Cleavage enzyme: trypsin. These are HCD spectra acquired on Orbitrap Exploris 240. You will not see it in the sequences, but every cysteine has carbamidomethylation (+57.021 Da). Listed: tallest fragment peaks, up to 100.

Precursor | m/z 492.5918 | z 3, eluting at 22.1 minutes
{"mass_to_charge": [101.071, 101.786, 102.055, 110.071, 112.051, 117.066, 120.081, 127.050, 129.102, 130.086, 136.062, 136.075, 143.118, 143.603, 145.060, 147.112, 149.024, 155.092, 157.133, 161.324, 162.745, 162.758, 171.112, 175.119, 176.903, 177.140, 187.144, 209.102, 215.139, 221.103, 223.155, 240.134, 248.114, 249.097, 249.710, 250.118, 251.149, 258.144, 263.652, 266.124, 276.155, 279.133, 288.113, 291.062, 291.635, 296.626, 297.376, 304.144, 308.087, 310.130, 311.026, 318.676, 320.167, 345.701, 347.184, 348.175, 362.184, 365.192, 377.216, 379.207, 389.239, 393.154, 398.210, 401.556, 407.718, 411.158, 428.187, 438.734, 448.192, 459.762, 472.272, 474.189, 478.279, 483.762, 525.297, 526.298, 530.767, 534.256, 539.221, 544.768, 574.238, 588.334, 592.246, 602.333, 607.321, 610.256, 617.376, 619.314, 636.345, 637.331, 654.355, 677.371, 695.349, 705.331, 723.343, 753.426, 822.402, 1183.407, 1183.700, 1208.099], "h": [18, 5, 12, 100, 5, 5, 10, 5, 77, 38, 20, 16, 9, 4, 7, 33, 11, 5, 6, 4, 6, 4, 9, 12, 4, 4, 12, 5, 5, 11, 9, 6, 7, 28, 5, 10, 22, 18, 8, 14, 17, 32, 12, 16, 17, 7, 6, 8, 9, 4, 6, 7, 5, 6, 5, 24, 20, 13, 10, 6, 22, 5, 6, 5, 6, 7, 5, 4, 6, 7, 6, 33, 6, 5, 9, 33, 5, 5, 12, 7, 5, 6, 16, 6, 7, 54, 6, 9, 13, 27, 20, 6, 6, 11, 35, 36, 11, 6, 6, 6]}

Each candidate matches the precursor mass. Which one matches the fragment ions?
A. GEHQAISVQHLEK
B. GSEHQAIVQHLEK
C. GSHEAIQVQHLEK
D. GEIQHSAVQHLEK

B, which is GSEHQAIVQHLEK.

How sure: almost certain, 99%
Annotated peaks:
110.07  immonium H
129.10  y1-H2O
610.26  b6
130.09  y1-NH3
753.43  y6
723.34  b7
526.30  y4
147.11  y1
637.33  y5-NH3
251.15  int. HL
389.24  y3
654.36  y5
258.14  y2-H2O
101.07  immonium Q
276.16  y2
592.25  b6-H2O
266.12  int. HQ
636.35  y5-H2O
365.19  int. VQH
539.22  b5
102.06  immonium E
705.33  b7-H2O
822.40  b8
377.22  y6^2
223.16  int. HL-CO
263.65  y4^2
296.63  b6-H2O^2
318.68  y5-H2O^2
145.06  b2
411.16  b4
478.28  int. IVQH
379.21  int. QHL
695.35  a7
393.15  b4-H2O
117.07  a2
401.56  y10^3
127.05  b2-H2O